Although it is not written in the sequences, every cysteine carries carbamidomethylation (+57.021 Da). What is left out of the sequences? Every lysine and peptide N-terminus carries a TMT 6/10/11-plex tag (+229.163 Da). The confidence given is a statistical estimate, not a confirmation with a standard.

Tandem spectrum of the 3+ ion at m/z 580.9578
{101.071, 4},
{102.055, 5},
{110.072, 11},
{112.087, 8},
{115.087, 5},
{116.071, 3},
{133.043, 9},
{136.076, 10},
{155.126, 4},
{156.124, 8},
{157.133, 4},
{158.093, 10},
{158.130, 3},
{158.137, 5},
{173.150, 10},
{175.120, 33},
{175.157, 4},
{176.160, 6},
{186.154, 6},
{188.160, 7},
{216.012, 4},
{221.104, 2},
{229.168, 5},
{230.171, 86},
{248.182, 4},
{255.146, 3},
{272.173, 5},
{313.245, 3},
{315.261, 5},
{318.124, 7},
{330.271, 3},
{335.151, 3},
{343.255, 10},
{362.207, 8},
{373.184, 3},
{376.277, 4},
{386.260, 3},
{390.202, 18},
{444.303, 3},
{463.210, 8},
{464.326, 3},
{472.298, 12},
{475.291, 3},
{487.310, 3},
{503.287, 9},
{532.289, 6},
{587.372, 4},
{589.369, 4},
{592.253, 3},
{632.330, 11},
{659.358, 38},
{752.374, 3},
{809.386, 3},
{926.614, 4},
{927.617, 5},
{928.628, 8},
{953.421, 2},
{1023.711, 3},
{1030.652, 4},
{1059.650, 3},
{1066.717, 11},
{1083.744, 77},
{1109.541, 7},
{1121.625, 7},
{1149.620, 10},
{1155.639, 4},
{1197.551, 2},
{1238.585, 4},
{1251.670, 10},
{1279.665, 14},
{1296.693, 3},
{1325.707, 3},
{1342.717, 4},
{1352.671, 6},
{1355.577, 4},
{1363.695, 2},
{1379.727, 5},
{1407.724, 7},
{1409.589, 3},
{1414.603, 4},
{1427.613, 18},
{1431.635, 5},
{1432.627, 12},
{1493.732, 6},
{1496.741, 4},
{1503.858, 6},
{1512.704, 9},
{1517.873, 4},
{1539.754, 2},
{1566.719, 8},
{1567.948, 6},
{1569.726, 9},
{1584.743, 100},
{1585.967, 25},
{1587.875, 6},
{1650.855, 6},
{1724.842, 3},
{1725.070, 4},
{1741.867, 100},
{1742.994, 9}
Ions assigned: 101.071 [immonium Q]; 102.055 [immonium E]; 112.087 [immonium R-17]; 133.043 [immonium C(cam)]; 158.093 [y1-17]; 175.120 [y1]; 230.171 [tag ion]; 318.124 [y2-17]; 335.151 [y2]; 362.207 [a1]; 390.202 [b1]; 463.210 [y3]; 475.291 [a2]; 503.287 [b2]; 592.253 [y4]; 632.330 [b3]; 1109.541 [y6]; 1121.625 [a5]; 1149.620 [b5]; 1238.585 [y7]
Putative peptide: CLECKEQCR
Estimated confidence: fairly confident
Competing matches: none
Modifications: only the fixed ones; Mass error: -0.4 ppm; Explained intensity: 25%; Bonds covered: 7 of 8; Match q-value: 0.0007; Precursor neutral mass: 1739.852 Da; Residues the ladder does not order: C4-K5

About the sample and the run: The sample was sourced from Homo sapiens. Protease used: trypsin. Source instrument: Q Exactive HF-X. Multiply charged fragments may be listed at their singly charged m/z, since the data were charge-deconvoluted.